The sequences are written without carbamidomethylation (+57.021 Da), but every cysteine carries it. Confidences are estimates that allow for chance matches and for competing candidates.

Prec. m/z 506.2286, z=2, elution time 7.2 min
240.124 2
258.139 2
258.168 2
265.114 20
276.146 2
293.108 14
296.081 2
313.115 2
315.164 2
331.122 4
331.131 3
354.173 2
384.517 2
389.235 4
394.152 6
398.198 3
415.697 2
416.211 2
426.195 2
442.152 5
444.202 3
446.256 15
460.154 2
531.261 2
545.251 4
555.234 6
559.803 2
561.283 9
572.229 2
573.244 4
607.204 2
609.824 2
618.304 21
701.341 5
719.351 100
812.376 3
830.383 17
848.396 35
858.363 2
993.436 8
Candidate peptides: {"YETGDGIEK": "weak", "YETGDGLEK": "weak"}
Observed mass: 1010.443 Da
Assigned peaks under the best match:
240.124 2 ?
258.139 2 y2-H2O
258.168 2 ?
265.114 20 a2
276.146 2 ?
293.108 14 b2
296.081 2 ?
313.115 2 ?
315.164 2 ?
331.122 4 internal TGDG
331.131 3 ?
354.173 2 ?
384.517 2 ?
389.235 4 y3
394.152 6 b3
398.198 3 ?
415.697 2 y8-H2O^2+
416.211 2 ?
426.195 2 ?
442.152 5 ?
444.202 3 ?
446.256 15 y4
460.154 2 ?
531.261 2 ?
545.251 4 ?
555.234 6 ?
559.803 2 ?
561.283 9 y5
572.229 2 ?
573.244 4 ?
607.204 2 ?
609.824 2 ?
618.304 21 y6
701.341 5 y7-H2O
719.351 100 y7
812.376 3 ?
830.383 17 y8-H2O
848.396 35 y8
858.363 2 ?
993.436 8 ?

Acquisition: Proteolysis was carried out with trypsin.